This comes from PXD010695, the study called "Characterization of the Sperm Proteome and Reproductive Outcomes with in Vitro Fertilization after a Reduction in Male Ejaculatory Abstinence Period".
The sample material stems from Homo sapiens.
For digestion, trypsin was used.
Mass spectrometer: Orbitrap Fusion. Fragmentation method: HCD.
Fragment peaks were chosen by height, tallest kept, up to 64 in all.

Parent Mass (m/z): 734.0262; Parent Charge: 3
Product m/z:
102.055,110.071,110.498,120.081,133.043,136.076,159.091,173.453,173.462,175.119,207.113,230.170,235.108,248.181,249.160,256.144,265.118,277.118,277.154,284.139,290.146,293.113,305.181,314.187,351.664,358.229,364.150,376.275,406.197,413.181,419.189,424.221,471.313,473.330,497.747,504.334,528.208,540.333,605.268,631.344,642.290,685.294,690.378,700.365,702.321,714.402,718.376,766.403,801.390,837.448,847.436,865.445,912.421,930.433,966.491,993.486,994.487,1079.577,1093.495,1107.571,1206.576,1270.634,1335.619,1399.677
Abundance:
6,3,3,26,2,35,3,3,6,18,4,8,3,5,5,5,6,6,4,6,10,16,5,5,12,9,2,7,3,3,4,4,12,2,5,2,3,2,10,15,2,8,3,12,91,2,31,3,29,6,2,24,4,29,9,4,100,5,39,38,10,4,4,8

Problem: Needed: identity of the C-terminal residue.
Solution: Arginine (R).

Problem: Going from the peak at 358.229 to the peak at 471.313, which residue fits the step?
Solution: A difference of 113.084 is observed; it matches leucine or isoleucine (L/I), residue mass 113.084.

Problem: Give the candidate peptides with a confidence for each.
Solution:
- (tmt)-QLC(cam)SFEIYEVPWEDR: 99%

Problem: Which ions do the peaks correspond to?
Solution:
- imm E, 102.055
- imm F, 120.081
- imm C(cam), 133.043
- imm Y, 136.076
- imm W, 159.091
- y1, 175.119
- SF-CO internal, 207.113
- whole tag, 230.170
- SF internal, 235.108
- IY-CO internal, 249.160
- PW-CO internal, 256.144
- YE-CO internal, 265.118
- FE internal, 277.118
- IY internal, 277.154
- PW internal, 284.139
- y2, 290.146
- YE internal, 293.113
- y5++, 351.664
- b1, 358.229
- SFE internal, 364.150
- EIY internal, 406.197
- PWE internal, 413.181
- y3, 419.189
- b2, 471.313
- PWED internal, 528.208
- y4, 605.268
- b3, 631.344
- y5-NH3, 685.294
- a4, 690.378
- b4-H2O, 700.365
- y5, 702.321
- b4, 718.376
- y6, 801.390
- a5, 837.448
- b5-H2O, 847.436
- b5, 865.445
- y7-H2O, 912.421
- y7, 930.433
- a6, 966.491
- b6, 994.487
- a7, 1079.577
- y8, 1093.495
- b7, 1107.571
- y9, 1206.576
- b8, 1270.634
- y10, 1335.619
- b9, 1399.677

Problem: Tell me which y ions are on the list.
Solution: y1, y2, y3, y4, y5, y6, y7, y8, y9 and y10.